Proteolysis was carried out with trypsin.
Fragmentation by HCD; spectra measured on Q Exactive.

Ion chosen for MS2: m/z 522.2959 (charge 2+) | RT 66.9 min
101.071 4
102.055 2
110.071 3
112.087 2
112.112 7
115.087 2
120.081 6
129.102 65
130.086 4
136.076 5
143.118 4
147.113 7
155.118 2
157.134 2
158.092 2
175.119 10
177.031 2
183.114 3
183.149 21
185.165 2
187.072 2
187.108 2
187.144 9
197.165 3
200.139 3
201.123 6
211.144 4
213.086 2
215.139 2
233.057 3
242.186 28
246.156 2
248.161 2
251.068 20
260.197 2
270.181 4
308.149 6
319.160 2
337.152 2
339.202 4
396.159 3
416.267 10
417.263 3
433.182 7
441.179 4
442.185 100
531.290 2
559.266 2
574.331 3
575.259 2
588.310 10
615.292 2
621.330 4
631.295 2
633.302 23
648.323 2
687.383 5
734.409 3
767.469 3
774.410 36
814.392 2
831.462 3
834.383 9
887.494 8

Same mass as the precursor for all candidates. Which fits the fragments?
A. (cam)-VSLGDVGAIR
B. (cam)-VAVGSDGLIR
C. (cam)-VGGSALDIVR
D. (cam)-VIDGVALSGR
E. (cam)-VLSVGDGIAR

Candidate E.

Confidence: 85%
Explained peaks: immonium R-NH3 112.087, a1 129.102, y1-NH3 158.092, y1 175.119, a2 242.186, y2 246.156, b2 270.181, b3-H2O 339.202, y5 531.290, y6 588.310, y7 687.383, y8 774.410, y9 887.494